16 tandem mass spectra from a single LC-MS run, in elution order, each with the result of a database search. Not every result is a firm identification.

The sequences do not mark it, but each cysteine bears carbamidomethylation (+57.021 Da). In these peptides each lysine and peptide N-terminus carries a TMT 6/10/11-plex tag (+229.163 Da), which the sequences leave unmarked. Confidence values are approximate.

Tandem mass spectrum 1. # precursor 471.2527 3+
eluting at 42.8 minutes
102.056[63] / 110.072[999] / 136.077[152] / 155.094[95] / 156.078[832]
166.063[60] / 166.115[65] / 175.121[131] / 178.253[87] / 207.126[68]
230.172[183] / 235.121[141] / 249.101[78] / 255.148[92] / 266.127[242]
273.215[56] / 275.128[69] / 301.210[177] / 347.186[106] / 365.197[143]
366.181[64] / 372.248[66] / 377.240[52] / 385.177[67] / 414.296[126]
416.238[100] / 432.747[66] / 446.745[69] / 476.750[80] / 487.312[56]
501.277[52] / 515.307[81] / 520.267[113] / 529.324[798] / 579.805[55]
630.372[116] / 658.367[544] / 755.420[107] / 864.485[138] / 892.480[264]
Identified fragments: 156.078 = y1 +H | 255.148 = y2 +V | 520.267 = y4 +HQ | 301.210 = b1 +A | 414.296 = b2 +L | 529.324 = b3 +D | 658.367 = b4 +E | 755.420 = b5 +P | 892.480 = b6 +H | 446.745 = b6++ | 365.197 = y3-H2O | 366.181 = y3-NH3 | 273.215 = a1 | 630.372 = a4 | 864.485 = a6 | 207.126 = int(PH-CO) | 235.121 = int(PH) | 266.127 = int(HQ) | 275.128 = int(HH) | 102.056 = imm(E) | 110.072 = imm(H) | 230.172 = tag ion
Proposed peptides:
1. ALDEPHHQVH (very high)
Mods: only the fixed ones | Monoisotopic mass: 1410.7207 Da | Share of listed intensity explained: 79% | Measured neutral mass: 1410.736 Da | Order not fixed by the main ion series: H7-Q8

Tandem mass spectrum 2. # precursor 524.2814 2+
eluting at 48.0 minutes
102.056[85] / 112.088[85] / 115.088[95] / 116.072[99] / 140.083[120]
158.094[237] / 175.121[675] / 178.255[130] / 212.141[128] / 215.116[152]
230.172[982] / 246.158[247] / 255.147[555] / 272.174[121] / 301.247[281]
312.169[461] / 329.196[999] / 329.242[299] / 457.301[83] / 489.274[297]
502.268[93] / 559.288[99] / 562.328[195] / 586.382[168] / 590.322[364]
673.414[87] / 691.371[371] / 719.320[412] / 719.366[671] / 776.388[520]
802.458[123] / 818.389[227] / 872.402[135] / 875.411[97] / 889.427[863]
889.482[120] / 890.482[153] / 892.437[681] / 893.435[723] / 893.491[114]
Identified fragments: 175.121 = y1 +R | 272.174 = y2 +P | 329.196 = y3 +G | 559.288 = y5 +TE | 719.320 = y6 +C | 329.242 = b1 +V | 489.274 = b2 +C | 590.322 = b3 +T | 719.366 = b4 +E | 776.388 = b5 +G | 158.094 = y1-NH3 | 255.147 = y2-NH3 | 312.169 = y3-NH3 | 301.247 = a1 | 562.328 = a3 | 691.371 = a4 | 102.056 = imm(E) | 112.088 = imm(R-NH3) | 230.172 = tag ion
Proposed peptides:
1. VCTEGPR (very high)
Mods: only the fixed ones | Monoisotopic mass: 1046.5382 Da | Share of listed intensity explained: 62% | Measured neutral mass: 1046.548 Da | Order not fixed by the main ion series: none

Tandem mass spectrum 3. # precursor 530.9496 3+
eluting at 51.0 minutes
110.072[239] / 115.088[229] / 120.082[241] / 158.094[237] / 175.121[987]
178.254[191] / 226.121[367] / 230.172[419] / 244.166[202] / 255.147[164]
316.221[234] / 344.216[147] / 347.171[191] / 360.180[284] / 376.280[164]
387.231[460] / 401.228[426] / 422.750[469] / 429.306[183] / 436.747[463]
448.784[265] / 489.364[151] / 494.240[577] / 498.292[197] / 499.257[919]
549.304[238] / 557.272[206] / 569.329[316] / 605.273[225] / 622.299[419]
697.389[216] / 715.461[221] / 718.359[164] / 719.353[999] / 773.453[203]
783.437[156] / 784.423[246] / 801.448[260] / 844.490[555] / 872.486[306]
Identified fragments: 175.121 = y1 +R | 347.171 = y3 +GD | 494.240 = y4 +F | 622.299 = y5 +Q | 719.353 = y6 +P | 360.180 = y6++ | 801.448 = b6 | 401.228 = b6++ | 872.486 = b7 +A | 436.747 = b7++ | 549.304 = b9++ +PQ | 158.094 = y1-NH3 | 605.273 = y5-NH3 | 498.292 = b2-NH3 | 569.329 = b3-NH3 | 697.389 = b5-NH3 | 783.437 = b6-H2O | 784.423 = b6-NH3 | 773.453 = a6 | 844.490 = a7 | 226.121 = int(PQ) | 120.082 = imm(F) | 230.172 = tag ion
Proposed peptides:
1. REAAGSAPQFGDR (very high)
Mods: only the fixed ones | Monoisotopic mass: 1589.8113 Da | Share of listed intensity explained: 65% | Measured neutral mass: 1589.827 Da | Order not fixed by the main ion series: R1-S6, G11-D12

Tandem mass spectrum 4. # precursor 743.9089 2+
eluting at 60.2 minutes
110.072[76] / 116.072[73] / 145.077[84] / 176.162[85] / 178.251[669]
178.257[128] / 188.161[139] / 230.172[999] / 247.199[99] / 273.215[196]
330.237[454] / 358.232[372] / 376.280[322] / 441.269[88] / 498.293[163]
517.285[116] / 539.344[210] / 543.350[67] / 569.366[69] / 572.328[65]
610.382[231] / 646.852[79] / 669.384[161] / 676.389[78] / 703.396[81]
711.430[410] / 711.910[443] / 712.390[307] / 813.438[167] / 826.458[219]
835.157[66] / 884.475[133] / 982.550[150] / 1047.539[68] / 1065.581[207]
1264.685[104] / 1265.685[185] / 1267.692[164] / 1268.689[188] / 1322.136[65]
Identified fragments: 376.280 = y1 +K | 539.344 = y2 +Y | 610.382 = y3 +A | 711.430 = y4 +T | 826.458 = y5 +D | 982.550 = y7 +GV | 358.232 = b1 +Q | 1065.581 = y8-CH4SO | 441.269 = b2-CH4SO | 498.293 = b3-CH4SO | 712.390 = b5-CH4SO | 813.438 = b6-CH4SO | 884.475 = b7-CH4SO | 1047.539 = b8-CH4SO | 330.237 = a1 | 711.910 = precursor-CH4SO++ | 230.172 = tag ion
Proposed peptides:
1. QM[+15.9949]GVDTAYK (very high)
Mods: oxidation on M2 | Monoisotopic mass: 1485.7903 Da | Share of listed intensity explained: 62% | Measured neutral mass: 1485.803 Da | Order not fixed by the main ion series: G3-V4

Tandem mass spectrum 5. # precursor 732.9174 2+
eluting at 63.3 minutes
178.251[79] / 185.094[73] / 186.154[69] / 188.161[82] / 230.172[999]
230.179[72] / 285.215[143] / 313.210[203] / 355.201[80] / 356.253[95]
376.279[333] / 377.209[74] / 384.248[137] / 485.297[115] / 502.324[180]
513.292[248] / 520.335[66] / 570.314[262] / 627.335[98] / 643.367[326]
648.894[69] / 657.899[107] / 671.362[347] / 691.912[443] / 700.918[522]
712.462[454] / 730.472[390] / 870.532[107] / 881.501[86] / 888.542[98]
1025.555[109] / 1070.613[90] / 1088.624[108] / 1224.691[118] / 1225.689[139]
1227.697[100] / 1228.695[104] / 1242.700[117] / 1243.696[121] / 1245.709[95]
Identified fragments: no ion series assigned
Proposed peptides: none found
Measured neutral mass: 1463.820 Da

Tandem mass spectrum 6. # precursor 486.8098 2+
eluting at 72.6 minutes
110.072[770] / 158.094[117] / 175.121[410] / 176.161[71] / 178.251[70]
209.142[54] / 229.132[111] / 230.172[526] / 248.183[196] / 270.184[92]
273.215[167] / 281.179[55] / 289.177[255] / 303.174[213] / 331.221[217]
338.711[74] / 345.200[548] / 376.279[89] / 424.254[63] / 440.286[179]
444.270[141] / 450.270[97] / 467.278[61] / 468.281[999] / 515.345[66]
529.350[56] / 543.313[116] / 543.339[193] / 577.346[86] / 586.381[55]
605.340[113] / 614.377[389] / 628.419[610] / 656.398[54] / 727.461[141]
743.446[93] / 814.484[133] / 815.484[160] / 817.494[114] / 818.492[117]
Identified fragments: 175.121 = y1 +R | 529.350 = y5 | 628.419 = y6 +V | 345.200 = b1 +N[+0.9840] | 444.270 = b2 +V | 543.339 = b3 +V | 614.377 = b4 +A | 727.461 = b5 +L | 158.094 = y1-NH3 | 229.132 = y2-NH3 | 515.345 = a3 | 586.381 = a4 | 270.184 = int(VVA) | 230.172 = tag ion
Proposed peptides:
1. N[+0.9840]VVALAR (very high)
Mods: deamidation on N1 | Monoisotopic mass: 971.5967 Da | Share of listed intensity explained: 43% | Measured neutral mass: 971.605 Da | Order not fixed by the main ion series: none

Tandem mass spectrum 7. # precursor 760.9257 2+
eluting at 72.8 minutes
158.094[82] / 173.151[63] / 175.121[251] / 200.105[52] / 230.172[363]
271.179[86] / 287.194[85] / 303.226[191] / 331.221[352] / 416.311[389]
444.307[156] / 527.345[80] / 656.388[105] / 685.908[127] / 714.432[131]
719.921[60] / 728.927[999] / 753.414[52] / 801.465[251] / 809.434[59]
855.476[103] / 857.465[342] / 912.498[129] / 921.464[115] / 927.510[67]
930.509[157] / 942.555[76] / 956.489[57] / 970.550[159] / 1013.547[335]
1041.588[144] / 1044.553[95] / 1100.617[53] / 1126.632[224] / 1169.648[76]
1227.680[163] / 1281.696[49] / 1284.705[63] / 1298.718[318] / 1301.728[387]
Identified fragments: 175.121 = y1 +R | 714.432 = y7 | 801.465 = y8 +S | 930.509 = y9 +E | 331.221 = b1 +T | 444.307 = b2 +I | 921.464 = b7 | 158.094 = y1-NH3 | 271.179 = y2-NH3 | 912.498 = y9-H2O | 1013.547 = y10-CH4SO | 1126.632 = y11-CH4SO | 527.345 = b3-CH4SO | 656.388 = b4-CH4SO | 857.465 = b7-CH4SO | 970.550 = b8-CH4SO | 1041.588 = b9-CH4SO | 1169.648 = b10-CH4SO | 303.226 = a1 | 416.311 = a2 | 728.927 = precursor-CH4SO++ | 230.172 = tag ion
Proposed peptides:
1. TIM[+15.9949]ESGGLAQIR (very high)
Mods: oxidation on M3 | Monoisotopic mass: 1519.8231 Da | Share of listed intensity explained: 73% | Measured neutral mass: 1519.837 Da | Order not fixed by the main ion series: L8-I11

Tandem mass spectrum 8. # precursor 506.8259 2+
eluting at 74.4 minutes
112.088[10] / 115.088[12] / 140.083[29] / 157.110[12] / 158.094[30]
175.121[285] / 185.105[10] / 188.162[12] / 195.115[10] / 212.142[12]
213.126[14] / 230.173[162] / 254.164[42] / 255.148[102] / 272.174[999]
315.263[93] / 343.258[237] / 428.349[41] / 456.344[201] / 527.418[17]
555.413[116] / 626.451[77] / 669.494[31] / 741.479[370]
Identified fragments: 175.121 = y1 +R | 272.174 = y2 +P | 343.258 = b1 +L | 456.344 = b2 +I | 555.413 = b3 +V | 626.451 = b4 +A | 741.479 = b5 +D | 157.110 = y1-H2O | 158.094 = y1-NH3 | 254.164 = y2-H2O | 255.148 = y2-NH3 | 315.263 = a1 | 428.349 = a2 | 527.418 = a3 | 112.088 = imm(R-NH3) | 230.173 = tag ion
Proposed peptides:
1. LIVADPR (very high)
Mods: only the fixed ones | Monoisotopic mass: 1011.6280 Da | Share of listed intensity explained: 96% | Measured neutral mass: 1011.637 Da | Order not fixed by the main ion series: none

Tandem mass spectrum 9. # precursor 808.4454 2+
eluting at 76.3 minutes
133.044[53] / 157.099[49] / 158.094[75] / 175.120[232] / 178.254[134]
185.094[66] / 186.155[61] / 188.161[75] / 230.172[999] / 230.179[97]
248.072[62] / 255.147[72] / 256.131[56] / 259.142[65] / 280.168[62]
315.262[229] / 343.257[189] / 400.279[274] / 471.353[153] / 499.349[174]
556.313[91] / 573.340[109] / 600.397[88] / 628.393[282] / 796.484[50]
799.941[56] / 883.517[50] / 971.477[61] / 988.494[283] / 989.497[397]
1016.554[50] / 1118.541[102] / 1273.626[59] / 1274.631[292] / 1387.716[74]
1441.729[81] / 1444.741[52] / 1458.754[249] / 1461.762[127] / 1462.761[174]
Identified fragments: 175.120 = y1 +R | 573.340 = y5 | 988.494 = y9 | 1273.626 = y12 +GVE | 343.257 = b1 +I | 400.279 = b2 +G | 499.349 = b3 +V | 628.393 = b4 +E | 796.484 = b6 +PA | 883.517 = b7 +S | 158.094 = y1-NH3 | 259.142 = y2-NH3 | 556.313 = y5-NH3 | 971.477 = y9-NH3 | 315.262 = a1 | 471.353 = a3 | 600.397 = a4 | 157.099 = int(GV) | 185.094 = int(PS) | 248.072 = int(SC) | 256.131 = int(PAS) | 133.044 = imm(C(cam)) | 230.172 = tag ion
Proposed peptides:
1. IGVEPASCPSLTR (very high)
Mods: only the fixed ones | Monoisotopic mass: 1614.8602 Da | Share of listed intensity explained: 64% | Measured neutral mass: 1614.876 Da | Order not fixed by the main ion series: P5-A6, P9-T12

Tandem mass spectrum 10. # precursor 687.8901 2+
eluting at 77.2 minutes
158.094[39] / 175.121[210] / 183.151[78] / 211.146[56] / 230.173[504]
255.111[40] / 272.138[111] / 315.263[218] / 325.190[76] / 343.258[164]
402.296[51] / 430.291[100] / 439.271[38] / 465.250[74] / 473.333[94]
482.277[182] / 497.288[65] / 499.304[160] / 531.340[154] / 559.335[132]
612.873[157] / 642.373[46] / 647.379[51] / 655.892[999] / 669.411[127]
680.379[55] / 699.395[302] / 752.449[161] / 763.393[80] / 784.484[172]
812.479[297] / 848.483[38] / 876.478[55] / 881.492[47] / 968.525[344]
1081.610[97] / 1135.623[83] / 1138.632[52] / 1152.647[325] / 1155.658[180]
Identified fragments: 175.121 = y1 +R | 499.304 = y4 +PLN | 669.411 = y6 +GL | 343.258 = b1 +I | 430.291 = b2 +S | 559.335 = b3 +E | 763.393 = b5 +M[+15.9949]G | 876.478 = b6 +L | 158.094 = y1-NH3 | 272.138 = y2-NH3 | 482.277 = y4-NH3 | 752.449 = y7-CH4SO | 881.492 = y8-CH4SO | 968.525 = y9-CH4SO | 642.373 = b4-CH4SO | 699.395 = b5-CH4SO | 812.479 = b6-CH4SO | 315.263 = a1 | 402.296 = a2 | 531.340 = a3 | 848.483 = a6 | 655.892 = precursor-CH4SO++ | 325.190 = int(PLN) | 230.173 = tag ion
Proposed peptides:
1. ISEM[+15.9949]GLPLNR (very high)
Mods: oxidation on M4 | Monoisotopic mass: 1373.7540 Da | Share of listed intensity explained: 74% | Measured neutral mass: 1373.766 Da | Order not fixed by the main ion series: P7-N9

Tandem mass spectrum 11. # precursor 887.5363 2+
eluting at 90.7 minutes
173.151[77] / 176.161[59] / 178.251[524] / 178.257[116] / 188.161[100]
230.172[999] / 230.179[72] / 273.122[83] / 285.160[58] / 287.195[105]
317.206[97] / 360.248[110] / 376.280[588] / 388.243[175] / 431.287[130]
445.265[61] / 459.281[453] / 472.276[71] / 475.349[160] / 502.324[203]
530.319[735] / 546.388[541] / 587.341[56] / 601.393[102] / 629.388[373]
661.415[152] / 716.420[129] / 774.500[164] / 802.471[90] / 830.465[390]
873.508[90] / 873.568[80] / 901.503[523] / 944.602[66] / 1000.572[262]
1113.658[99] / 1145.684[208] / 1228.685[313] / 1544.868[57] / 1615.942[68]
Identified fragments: 376.280 = y1 +K | 475.349 = y2 +V | 546.388 = y3 +A | 661.415 = y4 +D | 774.500 = y5 +I | 873.568 = y6 +V | 944.602 = y7 +A | 1145.684 = y9 +SN | 287.195 = b1 +G | 388.243 = b2 +T | 459.281 = b3 +A | 530.319 = b4 +A | 629.388 = b5 +V | 716.420 = b6 +S | 830.465 = b7 +N | 901.503 = b8 +A | 1000.572 = b9 +V | 1113.658 = b10 +I | 1228.685 = b11 +D | 360.248 = a2 | 431.287 = a3 | 502.324 = a4 | 601.393 = a5 | 802.471 = a7 | 873.508 = a8 | 273.122 = int(SNA) | 285.160 = int(NAV) | 230.172 = tag ion
Proposed peptides:
1. GTAAVSNAVIDAVK (very high)
Mods: only the fixed ones | Monoisotopic mass: 1773.0402 Da | Share of listed intensity explained: 84% | Measured neutral mass: 1773.058 Da | Order not fixed by the main ion series: none

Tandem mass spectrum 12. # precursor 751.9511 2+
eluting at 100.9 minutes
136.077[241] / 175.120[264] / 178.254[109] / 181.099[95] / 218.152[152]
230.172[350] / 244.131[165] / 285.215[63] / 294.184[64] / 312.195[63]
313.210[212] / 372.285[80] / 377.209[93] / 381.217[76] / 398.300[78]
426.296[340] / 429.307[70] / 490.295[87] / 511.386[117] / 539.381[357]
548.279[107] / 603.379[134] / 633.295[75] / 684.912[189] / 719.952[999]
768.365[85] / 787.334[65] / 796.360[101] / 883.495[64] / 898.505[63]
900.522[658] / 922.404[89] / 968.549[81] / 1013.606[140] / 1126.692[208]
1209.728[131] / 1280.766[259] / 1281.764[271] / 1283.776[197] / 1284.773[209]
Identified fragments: 175.120 = y1 +R | 900.522 = y8 | 1013.606 = y9 +I | 1126.692 = y10 +L | 377.209 = b1 +M[+15.9949] | 490.295 = b2 +L | 603.379 = b3 +I | 883.495 = y8-NH3 | 426.296 = b2-CH4SO | 539.381 = b3-CH4SO | 719.952 = precursor-CH4SO++ | 294.184 = int(PLT-H2O) | 312.195 = int(PLT) | 230.172 = tag ion
Proposed peptides:
1. M[+15.9949]LIPLTTLAER (moderate)
Measured neutral mass: 1501.888 Da

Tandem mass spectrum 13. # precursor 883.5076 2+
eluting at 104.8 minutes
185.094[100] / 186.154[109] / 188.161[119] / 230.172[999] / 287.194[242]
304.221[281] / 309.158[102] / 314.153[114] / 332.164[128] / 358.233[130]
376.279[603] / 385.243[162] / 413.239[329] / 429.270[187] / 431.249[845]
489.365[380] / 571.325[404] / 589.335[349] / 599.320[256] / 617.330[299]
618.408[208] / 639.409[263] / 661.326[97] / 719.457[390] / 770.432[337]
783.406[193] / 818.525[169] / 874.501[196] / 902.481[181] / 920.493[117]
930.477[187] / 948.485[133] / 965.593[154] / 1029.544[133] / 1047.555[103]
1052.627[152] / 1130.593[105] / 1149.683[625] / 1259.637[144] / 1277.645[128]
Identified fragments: no ion series assigned
Proposed peptides: none found
Measured neutral mass: 1765.001 Da

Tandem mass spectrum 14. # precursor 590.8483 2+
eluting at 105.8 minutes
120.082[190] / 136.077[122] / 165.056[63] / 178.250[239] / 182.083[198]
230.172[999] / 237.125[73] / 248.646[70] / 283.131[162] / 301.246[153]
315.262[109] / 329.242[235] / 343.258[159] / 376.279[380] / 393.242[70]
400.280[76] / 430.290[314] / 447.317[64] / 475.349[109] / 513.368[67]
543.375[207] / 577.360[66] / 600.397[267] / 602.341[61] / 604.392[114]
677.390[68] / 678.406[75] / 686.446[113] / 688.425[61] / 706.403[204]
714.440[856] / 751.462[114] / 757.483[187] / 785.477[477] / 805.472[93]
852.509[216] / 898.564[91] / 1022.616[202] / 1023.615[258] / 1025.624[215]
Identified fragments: 182.083 = y1 +Y | 283.131 = y2 +T | 343.258 = b1 +I | 430.290 = b2 +S | 543.375 = b3 +L | 600.397 = b4 +G | 714.440 = b5 +N | 785.477 = b6 +A | 898.564 = b7 +L | 315.262 = a1 | 686.446 = a5 | 757.483 = a6 | 136.077 = imm(Y) | 230.172 = tag ion
Proposed peptides:
1. ISLGNALTY (very high)
Mods: only the fixed ones | Monoisotopic mass: 1179.6702 Da | Share of listed intensity explained: 55% | Measured neutral mass: 1179.682 Da | Order not fixed by the main ion series: none

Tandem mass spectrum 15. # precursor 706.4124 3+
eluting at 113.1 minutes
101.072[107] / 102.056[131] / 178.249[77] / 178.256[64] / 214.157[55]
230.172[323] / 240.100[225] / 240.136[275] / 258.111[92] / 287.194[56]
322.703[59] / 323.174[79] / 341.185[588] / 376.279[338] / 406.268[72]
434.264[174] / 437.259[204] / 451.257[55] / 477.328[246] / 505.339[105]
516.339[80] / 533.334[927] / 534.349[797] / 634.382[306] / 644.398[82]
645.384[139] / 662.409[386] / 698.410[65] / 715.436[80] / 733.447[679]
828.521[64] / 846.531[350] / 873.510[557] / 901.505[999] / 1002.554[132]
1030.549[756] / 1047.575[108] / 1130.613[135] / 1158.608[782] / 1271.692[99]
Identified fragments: 376.279 = y1 +K | 477.328 = y2 +T | 534.349 = y3 +G | 662.409 = y4 +Q | 733.447 = y5 +A | 846.531 = y6 +I | 287.194 = b1 +G | 434.264 = b2 +F | 533.334 = b3 +V | 634.382 = b4 +T | 901.505 = b7 +N[-17.0265]GL | 1030.549 = b8 +E | 1158.608 = b9 +Q | 1271.692 = b10 +I | 516.339 = y3-H2O | 644.398 = y4-H2O | 645.384 = y4-NH3 | 322.703 = y4-H2O++ | 715.436 = y5-H2O | 828.521 = y6-H2O | 406.268 = a2 | 505.339 = a3 | 873.510 = a7 | 1002.554 = a8 | 1130.613 = a9 | 240.100 = int(EQ-H2O) | 258.111 = int(EQ) | 101.072 = imm(Q) | 102.056 = imm(E) | 230.172 = tag ion
Proposed peptides:
1. GFVTN[-17.0265]GLEQIIAQGTK (moderate)
Measured neutral mass: 2116.215 Da

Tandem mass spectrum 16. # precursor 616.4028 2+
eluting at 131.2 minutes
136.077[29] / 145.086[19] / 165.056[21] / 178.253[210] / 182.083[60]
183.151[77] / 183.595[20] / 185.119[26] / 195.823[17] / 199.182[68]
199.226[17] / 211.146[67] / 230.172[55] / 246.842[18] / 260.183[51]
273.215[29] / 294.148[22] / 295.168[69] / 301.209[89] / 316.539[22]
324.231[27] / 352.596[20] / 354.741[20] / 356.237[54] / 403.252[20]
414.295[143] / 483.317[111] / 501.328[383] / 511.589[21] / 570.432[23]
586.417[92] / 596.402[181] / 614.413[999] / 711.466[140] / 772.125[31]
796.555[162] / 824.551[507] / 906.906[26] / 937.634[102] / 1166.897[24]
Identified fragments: 182.083 = y1 +Y | 295.168 = y2 +L | 301.209 = b1 +A | 414.295 = b2 +L | 501.328 = b3 +S | 614.413 = b4 +L | 711.466 = b5 +P | 824.551 = b6 +I | 937.634 = b7 +L | 483.317 = b3-H2O | 596.402 = b4-H2O | 273.215 = a1 | 586.417 = a4 | 796.555 = a6 | 183.151 = int(LP-CO) | 211.146 = int(LP) | 324.231 = int(LPI) | 136.077 = imm(Y) | 230.172 = tag ion
Proposed peptides:
1. ALSLPILLY (very high)
Mods: only the fixed ones | Monoisotopic mass: 1230.7791 Da | Share of listed intensity explained: 82% | Measured neutral mass: 1230.791 Da | Order not fixed by the main ion series: none

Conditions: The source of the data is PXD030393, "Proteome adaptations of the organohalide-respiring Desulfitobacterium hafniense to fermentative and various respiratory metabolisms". Sample species: Desulfitobacterium hafniense DCB-2. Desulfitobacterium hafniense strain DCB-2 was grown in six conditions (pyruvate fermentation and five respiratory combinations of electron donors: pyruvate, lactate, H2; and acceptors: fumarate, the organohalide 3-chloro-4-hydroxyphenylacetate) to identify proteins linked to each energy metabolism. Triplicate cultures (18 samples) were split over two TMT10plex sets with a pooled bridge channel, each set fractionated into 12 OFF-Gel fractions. Conditions of this sample: strain: DCB-2; material: cells; extract: OFF-Gel peptide fraction; fraction: 07. Peptides were generated by digestion with trypsin. Note that the data were acquired on Orbitrap Fusion Lumos with HCD fragmentation.